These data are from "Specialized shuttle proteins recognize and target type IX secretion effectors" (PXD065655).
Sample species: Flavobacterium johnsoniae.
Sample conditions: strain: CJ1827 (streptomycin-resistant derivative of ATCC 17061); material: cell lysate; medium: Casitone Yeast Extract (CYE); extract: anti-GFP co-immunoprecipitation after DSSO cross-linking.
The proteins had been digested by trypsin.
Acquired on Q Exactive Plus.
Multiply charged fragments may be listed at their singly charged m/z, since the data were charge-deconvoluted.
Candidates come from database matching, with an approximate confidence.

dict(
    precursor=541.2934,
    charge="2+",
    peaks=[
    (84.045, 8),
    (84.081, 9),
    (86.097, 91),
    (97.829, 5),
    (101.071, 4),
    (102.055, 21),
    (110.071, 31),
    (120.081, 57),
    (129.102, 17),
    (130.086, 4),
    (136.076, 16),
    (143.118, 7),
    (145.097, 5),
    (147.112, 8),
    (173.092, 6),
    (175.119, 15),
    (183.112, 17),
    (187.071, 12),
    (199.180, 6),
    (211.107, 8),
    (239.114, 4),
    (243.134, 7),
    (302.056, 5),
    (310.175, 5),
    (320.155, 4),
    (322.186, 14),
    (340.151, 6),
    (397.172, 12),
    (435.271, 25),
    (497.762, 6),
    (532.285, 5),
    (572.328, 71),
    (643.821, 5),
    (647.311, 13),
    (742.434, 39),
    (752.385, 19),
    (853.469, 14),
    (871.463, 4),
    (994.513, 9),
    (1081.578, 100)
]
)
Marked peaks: [(175.119, "y1 +R"), (322.186, "y2 +F"), (435.271, "y3 +L"), (572.328, "y4 +H"), (742.434, "y6 +GL"), (211.107, "b2 +(-17.03)-QV"), (340.151, "b3 +E"), (397.172, "b4 +G"), (647.311, "b6 +LH"), (853.469, "y7-18"), (84.045, "a1"), (183.112, "a2"), (532.285, "parent-18(2+)"), (1081.578, "parent"), (187.071, "int. EG"), (86.097, "immonium L/I"), (101.071, "immonium Q"), (102.055, "immonium E"), (110.071, "immonium H"), (120.081, "immonium F")]
Rank 1: (-17.03)-QVEGLHLFR - 0.99
Modifications: cyclisation to pyroglutamate on the N-terminus | Elemental formula: C50H76N14O13 | Calculated mass: 1080.5716 Da | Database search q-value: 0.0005 | Precursor neutral mass: 1080.572 Da